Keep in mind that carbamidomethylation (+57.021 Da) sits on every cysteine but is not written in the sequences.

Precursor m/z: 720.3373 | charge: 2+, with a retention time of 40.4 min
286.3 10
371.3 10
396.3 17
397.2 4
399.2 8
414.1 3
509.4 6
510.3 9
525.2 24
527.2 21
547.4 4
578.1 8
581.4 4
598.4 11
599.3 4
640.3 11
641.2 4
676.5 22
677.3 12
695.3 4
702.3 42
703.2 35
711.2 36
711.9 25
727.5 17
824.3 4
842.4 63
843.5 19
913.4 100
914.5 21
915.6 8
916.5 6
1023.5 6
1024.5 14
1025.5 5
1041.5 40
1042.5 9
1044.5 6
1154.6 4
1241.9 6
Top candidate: LGDLQADSDESQR[Label:13C(6)], probability 99%
Bond coverage: 8 of 12; Organism: Mus musculus; Neutral mass: 1438.660 Da
Explained peaks:
mz,ion
396.3,y3
525.2,y4
640.3,y5
727.5,y6
842.4,y7
913.4,y8
1041.5,y9
1154.6,y10
578.1,y10 2+
286.3,b3
399.2,b4
527.2,b5
598.4,b6
1044.5,b10
824.3,y7-H2O
1023.5,y9-H2O
1024.5,y9-NH3
509.4,b5-H2O
510.3,b5-NH3
581.4,b6-NH3
695.3,b7-H2O
371.3,a4
711.2,prec-H2O 2+
397.2,y3 isotope
599.3,b6 isotope
641.2,y5 isotope
843.5,y7 isotope
914.5,y8 isotope
1025.5,y9-NH3 isotope
1042.5,y9 isotope

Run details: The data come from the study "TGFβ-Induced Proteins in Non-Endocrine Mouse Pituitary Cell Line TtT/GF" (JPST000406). Material from Mus musculus was analysed. The sample: strain: TtT/GF; material: cultured cells; silac mix: vehicle (light) and TGFβ (heavy); fraction: fraction 1. Peptides were generated by digestion with trypsin. Run on LTQ Orbitrap. Fragment masses are of low resolution, good to about 0.5 m/z.